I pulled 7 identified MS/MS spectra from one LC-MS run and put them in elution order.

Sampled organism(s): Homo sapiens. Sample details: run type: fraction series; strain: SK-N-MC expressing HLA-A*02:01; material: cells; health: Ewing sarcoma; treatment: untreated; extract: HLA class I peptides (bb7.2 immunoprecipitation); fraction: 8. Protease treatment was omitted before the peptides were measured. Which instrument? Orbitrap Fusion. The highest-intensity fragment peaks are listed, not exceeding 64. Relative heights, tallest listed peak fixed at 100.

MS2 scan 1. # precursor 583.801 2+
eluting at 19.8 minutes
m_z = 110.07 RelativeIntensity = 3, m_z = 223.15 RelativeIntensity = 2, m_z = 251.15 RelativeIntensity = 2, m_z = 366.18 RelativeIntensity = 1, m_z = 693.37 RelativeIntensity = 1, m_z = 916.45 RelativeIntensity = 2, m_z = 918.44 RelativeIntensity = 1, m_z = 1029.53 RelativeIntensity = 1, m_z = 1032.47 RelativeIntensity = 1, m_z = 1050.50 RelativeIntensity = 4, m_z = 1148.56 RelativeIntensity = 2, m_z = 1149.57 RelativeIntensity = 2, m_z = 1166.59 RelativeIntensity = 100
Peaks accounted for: parent = 1166.59, H immonium = 110.07, b_2 = 251.15, a_2 = 223.15, y_8 = 916.45, b_3 = 366.18, b_8-NH3 = 918.44, y_9 = 1029.53, b_6 = 693.37
Top candidate: HLDKAQQNNV
How sure: probable, 90%

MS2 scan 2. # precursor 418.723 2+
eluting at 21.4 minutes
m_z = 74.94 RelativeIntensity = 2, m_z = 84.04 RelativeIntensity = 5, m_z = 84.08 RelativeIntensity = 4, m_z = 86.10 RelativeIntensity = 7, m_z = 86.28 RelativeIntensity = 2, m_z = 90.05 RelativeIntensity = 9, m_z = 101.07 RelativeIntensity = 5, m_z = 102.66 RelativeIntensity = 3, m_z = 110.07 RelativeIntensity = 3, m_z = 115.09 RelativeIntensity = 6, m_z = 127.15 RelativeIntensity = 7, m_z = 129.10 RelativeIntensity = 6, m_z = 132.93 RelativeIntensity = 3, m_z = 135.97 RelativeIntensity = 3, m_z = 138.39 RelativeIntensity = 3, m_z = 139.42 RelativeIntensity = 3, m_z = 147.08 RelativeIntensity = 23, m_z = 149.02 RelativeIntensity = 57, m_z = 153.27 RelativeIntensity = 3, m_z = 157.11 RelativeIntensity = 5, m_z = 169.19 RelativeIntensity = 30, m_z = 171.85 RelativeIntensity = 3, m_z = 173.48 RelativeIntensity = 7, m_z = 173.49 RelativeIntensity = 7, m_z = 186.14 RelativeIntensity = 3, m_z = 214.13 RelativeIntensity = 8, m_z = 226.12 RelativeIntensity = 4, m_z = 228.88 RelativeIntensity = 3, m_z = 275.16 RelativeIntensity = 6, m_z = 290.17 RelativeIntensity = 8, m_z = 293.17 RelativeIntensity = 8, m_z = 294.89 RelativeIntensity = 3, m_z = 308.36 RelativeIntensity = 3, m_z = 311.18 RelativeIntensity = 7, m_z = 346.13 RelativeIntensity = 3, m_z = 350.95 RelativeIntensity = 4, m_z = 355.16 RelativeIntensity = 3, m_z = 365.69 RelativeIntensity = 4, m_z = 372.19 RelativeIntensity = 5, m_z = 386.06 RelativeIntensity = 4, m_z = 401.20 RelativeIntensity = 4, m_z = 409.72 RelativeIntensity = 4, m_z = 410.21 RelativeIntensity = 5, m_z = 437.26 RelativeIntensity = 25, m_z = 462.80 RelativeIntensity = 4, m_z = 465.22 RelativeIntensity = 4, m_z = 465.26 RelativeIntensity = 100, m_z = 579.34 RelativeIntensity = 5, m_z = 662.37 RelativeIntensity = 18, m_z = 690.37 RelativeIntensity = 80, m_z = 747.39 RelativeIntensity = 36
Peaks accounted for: b_5 = 465.26, b_7 = 690.37, b_8 = 747.39, a_5 = 437.26, y_2 = 147.08, a_7 = 662.37, y_1 = 90.05, b_3-H2O = 293.17, b_2 = 214.13, b_3 = 311.18, Q immonium = 101.07, Q-NH3 immonium = 84.04, parent-NH3^2 = 410.21, y_4 = 372.19, PQ internal = 226.12, b_8-NH3^2 = 365.69, parent-H2O^2 = 409.72, y_4-NH3 = 355.16, a_2 = 186.14
Top candidate: RGPPGPQGA
How sure: probable, 90%

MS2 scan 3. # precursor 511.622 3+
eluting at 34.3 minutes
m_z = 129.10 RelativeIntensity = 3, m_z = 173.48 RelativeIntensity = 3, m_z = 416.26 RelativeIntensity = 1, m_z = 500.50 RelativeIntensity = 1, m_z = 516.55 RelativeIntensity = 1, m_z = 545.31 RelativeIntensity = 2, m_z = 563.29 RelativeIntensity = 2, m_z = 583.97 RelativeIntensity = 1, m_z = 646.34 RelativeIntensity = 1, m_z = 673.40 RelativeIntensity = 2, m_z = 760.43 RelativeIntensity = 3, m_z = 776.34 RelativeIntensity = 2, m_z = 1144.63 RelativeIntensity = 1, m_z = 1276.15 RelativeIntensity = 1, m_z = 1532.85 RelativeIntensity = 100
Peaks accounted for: parent = 1532.85, y_6 = 760.43, y_4 = 545.31, y_5 = 673.40, b_5 = 563.29, y_3 = 416.26, y_10 = 1144.63, y_11^2 = 646.34
Top candidate: KIM(ox)SSPLSKELRQ
How sure: probable, 90%

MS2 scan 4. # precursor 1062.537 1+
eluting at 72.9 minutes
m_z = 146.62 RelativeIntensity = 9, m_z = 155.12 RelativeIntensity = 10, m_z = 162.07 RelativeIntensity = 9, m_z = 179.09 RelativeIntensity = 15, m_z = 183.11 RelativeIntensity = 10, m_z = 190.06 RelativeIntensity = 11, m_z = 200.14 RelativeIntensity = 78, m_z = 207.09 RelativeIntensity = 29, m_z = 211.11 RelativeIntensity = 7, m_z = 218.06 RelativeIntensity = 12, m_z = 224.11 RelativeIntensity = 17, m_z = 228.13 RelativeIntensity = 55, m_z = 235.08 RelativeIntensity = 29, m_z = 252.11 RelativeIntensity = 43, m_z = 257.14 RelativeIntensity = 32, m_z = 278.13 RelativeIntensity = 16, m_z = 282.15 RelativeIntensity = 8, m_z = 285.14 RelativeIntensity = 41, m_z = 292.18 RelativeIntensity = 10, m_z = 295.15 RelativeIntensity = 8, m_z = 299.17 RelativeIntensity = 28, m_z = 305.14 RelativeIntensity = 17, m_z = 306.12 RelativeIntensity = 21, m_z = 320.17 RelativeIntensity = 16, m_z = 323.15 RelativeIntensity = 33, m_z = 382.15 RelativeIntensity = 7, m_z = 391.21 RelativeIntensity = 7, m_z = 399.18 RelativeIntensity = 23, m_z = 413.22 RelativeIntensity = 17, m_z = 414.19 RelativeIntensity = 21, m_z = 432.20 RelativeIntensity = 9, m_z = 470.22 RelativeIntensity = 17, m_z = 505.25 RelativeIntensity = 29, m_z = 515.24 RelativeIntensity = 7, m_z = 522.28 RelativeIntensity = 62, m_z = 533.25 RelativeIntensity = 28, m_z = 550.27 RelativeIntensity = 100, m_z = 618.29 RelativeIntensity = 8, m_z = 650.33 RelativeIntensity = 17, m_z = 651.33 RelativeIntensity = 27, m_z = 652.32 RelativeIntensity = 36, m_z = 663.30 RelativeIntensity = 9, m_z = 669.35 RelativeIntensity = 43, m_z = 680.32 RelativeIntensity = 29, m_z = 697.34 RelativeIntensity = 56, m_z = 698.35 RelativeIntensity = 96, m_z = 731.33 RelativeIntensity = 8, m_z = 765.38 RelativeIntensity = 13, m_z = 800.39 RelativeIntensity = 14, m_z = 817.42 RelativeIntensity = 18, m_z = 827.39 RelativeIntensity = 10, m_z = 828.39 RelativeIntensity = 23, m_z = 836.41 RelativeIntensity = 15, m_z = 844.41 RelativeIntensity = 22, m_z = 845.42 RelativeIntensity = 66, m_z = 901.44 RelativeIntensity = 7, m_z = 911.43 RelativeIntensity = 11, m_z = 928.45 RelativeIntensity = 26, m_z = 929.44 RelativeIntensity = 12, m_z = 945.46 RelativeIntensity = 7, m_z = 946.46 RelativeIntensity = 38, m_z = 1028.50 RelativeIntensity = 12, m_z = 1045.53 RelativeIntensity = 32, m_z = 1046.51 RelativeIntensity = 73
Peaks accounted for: b_5 = 550.27, a_2 = 200.14, a_5 = 522.28, b_6 = 697.34, b_2 = 228.13, a_6 = 669.35, ANH internal = 323.15, b_6-NH3 = 680.32, b_5-NH3 = 533.25, b_3 = 299.17, NHF internal = 399.18, b_7 = 844.41, b_4 = 413.22, y_5 = 650.33, ANHF internal = 470.22, b_7-NH3 = 827.39, HFF internal = 432.20, b_8 = 945.46
Top candidate: NIANHFFTV
How sure: confident, 99%

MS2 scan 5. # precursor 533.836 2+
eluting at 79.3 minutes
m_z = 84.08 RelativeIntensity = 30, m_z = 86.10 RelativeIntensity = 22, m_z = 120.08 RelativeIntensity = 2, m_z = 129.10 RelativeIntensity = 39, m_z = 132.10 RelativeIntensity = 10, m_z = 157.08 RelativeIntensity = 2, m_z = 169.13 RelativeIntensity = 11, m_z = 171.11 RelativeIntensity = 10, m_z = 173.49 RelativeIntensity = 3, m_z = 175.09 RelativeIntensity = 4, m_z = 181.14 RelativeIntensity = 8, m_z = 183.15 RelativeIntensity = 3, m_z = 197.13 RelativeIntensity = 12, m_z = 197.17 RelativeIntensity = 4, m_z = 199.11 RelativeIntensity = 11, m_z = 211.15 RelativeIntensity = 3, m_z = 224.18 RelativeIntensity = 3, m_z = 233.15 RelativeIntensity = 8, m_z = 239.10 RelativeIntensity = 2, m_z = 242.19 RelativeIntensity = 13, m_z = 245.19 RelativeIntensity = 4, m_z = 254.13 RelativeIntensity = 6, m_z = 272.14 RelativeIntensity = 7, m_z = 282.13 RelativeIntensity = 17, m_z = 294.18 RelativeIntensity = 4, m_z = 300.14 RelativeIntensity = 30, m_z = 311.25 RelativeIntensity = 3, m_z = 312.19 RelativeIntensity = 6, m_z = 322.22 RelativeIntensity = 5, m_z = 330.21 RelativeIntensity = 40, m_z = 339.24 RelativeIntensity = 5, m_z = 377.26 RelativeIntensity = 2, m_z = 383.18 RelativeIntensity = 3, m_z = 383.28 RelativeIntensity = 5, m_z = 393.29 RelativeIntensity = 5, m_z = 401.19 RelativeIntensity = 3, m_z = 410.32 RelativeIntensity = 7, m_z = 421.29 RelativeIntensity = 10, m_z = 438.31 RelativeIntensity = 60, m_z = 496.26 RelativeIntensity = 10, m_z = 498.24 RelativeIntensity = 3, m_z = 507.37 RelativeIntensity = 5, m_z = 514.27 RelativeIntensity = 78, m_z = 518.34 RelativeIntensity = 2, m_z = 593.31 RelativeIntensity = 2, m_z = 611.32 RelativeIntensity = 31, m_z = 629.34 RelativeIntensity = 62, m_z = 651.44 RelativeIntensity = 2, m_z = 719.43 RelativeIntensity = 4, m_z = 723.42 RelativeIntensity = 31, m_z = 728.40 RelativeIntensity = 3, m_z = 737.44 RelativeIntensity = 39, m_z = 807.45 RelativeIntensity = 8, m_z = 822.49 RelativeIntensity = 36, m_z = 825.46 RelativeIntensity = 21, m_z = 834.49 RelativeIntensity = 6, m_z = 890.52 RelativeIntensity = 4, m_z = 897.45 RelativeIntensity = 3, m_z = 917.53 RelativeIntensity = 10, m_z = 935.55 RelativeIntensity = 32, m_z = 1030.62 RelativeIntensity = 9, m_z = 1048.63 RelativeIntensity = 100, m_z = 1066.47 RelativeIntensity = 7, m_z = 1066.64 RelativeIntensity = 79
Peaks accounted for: b_7 = 822.49, b_6 = 723.42, L/I immonium = 86.10, y_1 = 132.10, b_3 = 383.28, y_2 = 245.19
Top candidate: RILPQDVIL
How sure: probable, 90%

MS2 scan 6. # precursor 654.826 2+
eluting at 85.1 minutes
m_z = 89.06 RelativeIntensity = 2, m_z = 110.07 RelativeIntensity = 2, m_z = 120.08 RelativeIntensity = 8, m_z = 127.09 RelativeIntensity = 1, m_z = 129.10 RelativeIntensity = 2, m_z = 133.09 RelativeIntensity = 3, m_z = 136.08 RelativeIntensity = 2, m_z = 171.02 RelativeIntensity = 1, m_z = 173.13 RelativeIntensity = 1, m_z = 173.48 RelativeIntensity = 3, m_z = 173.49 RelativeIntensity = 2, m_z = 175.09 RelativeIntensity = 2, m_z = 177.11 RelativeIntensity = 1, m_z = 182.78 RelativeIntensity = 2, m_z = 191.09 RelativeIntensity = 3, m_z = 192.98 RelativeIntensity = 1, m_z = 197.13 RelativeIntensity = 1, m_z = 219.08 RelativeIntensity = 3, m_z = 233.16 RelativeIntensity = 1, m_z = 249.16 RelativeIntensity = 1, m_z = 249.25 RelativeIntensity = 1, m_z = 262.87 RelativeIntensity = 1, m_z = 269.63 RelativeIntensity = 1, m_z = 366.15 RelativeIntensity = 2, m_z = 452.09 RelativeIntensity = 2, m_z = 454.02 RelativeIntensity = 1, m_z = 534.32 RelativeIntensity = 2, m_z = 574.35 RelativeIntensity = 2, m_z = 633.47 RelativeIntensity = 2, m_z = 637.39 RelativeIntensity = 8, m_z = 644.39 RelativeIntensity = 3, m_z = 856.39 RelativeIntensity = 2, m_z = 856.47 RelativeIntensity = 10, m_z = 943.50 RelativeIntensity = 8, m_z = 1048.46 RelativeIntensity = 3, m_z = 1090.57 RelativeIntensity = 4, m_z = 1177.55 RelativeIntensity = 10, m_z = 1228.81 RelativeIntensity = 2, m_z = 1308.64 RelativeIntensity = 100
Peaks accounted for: parent = 1308.64, b_10 = 1177.55, y_7 = 856.47, F immonium = 120.08, y_8 = 943.50, y_9 = 1090.57, y_5 = 644.39, b_2 = 219.08, a_2 = 191.09, b_3 = 366.15
Top candidate: M(ox)AFSPDGRWLI
How sure: probable, 95%

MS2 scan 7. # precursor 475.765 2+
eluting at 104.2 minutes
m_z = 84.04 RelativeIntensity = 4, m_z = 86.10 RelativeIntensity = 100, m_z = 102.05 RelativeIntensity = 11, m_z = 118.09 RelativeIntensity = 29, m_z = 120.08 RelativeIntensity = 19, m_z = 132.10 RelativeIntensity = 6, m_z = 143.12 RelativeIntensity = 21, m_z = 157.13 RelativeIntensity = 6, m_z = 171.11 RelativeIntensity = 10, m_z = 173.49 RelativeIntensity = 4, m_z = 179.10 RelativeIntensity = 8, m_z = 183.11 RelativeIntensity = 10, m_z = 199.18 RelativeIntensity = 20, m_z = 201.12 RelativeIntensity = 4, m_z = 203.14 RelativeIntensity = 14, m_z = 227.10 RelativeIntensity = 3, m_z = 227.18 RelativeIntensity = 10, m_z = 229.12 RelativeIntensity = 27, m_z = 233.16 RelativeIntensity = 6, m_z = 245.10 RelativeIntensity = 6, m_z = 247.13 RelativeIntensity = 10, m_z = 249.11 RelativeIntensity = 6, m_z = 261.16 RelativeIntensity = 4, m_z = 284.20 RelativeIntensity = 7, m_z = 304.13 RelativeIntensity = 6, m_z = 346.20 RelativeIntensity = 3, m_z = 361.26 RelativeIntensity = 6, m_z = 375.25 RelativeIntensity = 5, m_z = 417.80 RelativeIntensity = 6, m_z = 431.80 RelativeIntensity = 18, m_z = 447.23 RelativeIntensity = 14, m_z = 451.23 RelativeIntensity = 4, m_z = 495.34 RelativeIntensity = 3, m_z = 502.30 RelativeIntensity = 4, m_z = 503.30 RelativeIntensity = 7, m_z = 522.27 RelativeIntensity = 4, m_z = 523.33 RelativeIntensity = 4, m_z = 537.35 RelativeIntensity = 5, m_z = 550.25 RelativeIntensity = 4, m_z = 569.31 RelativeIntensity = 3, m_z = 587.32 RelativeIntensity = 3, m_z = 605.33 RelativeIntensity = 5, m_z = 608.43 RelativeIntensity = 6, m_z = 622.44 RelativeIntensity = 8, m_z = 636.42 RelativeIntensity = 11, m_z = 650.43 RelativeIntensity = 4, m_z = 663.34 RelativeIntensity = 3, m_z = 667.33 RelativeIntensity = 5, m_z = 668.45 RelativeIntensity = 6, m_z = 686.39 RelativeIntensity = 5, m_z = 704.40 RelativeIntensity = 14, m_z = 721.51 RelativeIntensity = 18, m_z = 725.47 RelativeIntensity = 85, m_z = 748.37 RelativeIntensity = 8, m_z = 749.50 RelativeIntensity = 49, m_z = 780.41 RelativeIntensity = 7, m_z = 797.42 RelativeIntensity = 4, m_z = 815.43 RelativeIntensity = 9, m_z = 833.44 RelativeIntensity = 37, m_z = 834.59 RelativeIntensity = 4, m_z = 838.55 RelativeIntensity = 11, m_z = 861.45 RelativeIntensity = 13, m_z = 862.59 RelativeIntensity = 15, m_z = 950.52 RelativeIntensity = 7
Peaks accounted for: L/I immonium = 86.10, b_8 = 833.44, y_1 = 118.09, y_2-H2O = 229.12, a_2 = 143.12, F immonium = 120.08, b_7 = 704.40, E immonium = 102.05, LS-H2O internal = 183.11, b_2 = 171.11, y_2 = 247.13, b_8-H2O = 815.43, y_7 = 780.41, parent = 950.52, b_3 = 284.20, b_7-H2O = 686.39, b_6 = 605.33, y_6 = 667.33, E-H2O immonium = 84.04, LS internal = 201.12, b_6-H2O = 587.32, y_3 = 346.20
Top candidate: GLLSSFVEV
How sure: probable, 85%
Apparently also in the isolation window: LLGPRLVLA (2+), giving y_2 = 203.14, b_2 = 227.18, b_5 = 537.35, b_6 = 650.43, y_6 = 668.45, y_7 = 725.47, b_7 = 749.50, y_8 = 838.55, b_8 = 862.59